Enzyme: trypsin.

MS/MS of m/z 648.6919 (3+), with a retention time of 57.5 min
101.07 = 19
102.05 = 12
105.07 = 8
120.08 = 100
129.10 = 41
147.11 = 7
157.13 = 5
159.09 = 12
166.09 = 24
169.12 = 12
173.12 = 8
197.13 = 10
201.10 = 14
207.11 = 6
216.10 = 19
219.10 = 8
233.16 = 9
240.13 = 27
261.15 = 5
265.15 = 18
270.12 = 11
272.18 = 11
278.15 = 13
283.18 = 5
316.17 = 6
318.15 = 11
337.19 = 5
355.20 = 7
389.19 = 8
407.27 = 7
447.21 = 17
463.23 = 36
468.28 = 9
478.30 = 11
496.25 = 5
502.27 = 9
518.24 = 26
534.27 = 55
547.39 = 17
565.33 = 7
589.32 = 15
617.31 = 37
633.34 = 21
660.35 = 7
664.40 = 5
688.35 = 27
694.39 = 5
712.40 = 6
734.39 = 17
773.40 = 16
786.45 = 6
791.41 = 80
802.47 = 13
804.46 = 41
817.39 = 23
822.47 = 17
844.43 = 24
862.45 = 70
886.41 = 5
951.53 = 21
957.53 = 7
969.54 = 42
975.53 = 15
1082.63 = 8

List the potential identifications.
EKPLPVASFIAGTVAGQMK
Confidence: near certain, 99%
Runners-up: nothing close

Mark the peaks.
m/z 147.11: y1
m/z 278.15: y2
m/z 463.23: y4
m/z 534.27: y5
m/z 633.34: y6
m/z 734.39: y7
m/z 791.41: y8
m/z 862.45: y9
m/z 975.53: y10
m/z 355.20: b3
m/z 468.28: b4
m/z 565.33: b5
m/z 664.40: b6
m/z 822.47: b8
m/z 969.54: b9
m/z 1082.63: b10
m/z 389.19: y3-NH3
m/z 773.40: y8-H2O
m/z 844.43: y9-H2O
m/z 957.53: y10-H2O
m/z 240.13: b2-H2O
m/z 337.19: b3-H2O
m/z 804.46: b8-H2O
m/z 951.53: b9-H2O
m/z 197.13: internal-PV
m/z 407.27: internal-PLPV
m/z 478.30: internal-PLPVA
m/z 502.27: internal-PVASF
m/z 101.07: immonium Q
m/z 120.08: immonium F

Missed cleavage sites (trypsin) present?
Missed cleavages: none.